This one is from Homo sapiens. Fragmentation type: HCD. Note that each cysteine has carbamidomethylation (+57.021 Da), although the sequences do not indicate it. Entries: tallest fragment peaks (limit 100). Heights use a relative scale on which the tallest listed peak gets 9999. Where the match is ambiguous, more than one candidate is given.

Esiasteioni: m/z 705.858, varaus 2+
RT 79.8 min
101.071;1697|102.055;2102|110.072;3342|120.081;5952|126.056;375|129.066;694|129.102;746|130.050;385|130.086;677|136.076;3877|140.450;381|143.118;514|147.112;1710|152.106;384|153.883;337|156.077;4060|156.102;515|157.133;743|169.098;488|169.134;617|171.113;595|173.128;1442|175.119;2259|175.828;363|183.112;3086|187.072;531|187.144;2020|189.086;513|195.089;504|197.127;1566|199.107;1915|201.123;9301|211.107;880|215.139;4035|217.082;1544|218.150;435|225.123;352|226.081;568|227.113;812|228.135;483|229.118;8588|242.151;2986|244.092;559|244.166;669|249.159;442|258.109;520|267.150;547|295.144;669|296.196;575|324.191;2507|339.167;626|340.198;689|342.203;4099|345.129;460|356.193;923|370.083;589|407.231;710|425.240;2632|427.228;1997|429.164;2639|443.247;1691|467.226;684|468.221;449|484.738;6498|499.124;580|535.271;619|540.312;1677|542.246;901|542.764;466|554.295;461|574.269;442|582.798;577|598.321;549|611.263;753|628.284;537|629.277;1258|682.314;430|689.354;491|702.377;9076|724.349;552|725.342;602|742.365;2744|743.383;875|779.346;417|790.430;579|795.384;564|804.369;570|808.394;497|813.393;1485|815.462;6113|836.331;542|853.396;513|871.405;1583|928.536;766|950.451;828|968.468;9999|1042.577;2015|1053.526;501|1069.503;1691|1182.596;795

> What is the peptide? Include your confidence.
EVLTPESDISIAH
How sure: 0.99

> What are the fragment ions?
- 156.08: y_1
- 227.11: y_2
- 340.20: y_3
- 427.23: y_4
- 742.37: y_7
- 968.47: y_9
- 484.74: y_9++
- 1069.50: y_10
- 1182.60: y_11
- 229.12: b_2
- 342.20: b_3
- 443.25: b_4
- 540.31: b_5
- 871.41: b_8
- 950.45: y_9-H2O
- 582.80: y_11-H2O++
- 211.11: b_2-H2O
- 324.19: b_3-H2O
- 425.24: b_4-H2O
- 853.40: b_8-H2O
- 1053.53: b_10-H2O
- 102.06: a_1
- 201.12: a_2
- 171.11: int. TP-CO
- 187.14: int. LT-CO
- 189.09: int. ES-CO
- 197.13: int. LT-H2O
- 199.11: int. TP
- 215.14: int. LT
- 217.08: int. ES
- 429.16: int. PESD
- 542.25: int. PESDI
- 629.28: int. PESDIS
- 110.07: Imm-H

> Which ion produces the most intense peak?
m/z 968.468, ion y_9, the last 9 residues (PESDISIAH), charge 1+.

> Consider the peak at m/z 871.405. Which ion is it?
m/z 871.405 is b_8: the first 8 residues (EVLTPESD), charge 1+.

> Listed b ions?
b2, b3, b4, b5 and b8.